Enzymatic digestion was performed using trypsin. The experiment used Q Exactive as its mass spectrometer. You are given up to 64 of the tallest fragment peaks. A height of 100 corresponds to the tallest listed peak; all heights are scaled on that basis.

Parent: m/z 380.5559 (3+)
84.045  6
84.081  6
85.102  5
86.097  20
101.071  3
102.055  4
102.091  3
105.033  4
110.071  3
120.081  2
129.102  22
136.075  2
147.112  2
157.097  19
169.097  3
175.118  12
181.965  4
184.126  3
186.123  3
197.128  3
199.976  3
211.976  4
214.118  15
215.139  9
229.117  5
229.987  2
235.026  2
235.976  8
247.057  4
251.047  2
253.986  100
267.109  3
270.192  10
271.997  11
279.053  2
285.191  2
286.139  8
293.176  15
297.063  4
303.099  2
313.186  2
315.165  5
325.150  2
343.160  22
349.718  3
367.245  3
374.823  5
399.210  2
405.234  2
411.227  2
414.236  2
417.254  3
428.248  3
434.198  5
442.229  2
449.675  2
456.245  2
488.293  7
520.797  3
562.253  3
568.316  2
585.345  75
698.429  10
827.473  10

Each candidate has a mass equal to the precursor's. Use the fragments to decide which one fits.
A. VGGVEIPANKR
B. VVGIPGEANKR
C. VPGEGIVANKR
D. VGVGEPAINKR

Choice A (VGGVEIPANKR). Matched b and y ions per candidate: 14 for A, 4 for B, 5 for C and 10 for D.

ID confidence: 99%
Peak identities:
84.045  immonium E-H2O
84.081  immonium K-NH3
86.097  immonium L/I
102.055  immonium E
129.102  a2
157.097  b2
169.097  int PA
175.118  y1
186.123  a3
214.118  b3
229.117  int VE
285.191  a4
286.139  int GVE
293.176  y5^2+
313.186  b4
343.160  int GGVE
349.718  y6^2+
405.234  y7-H2O^2+
414.236  y7^2+
417.254  y3
442.229  b5
488.293  y4
520.797  y10^2+
568.316  y5-NH3
585.345  y5
698.429  y6
827.473  y7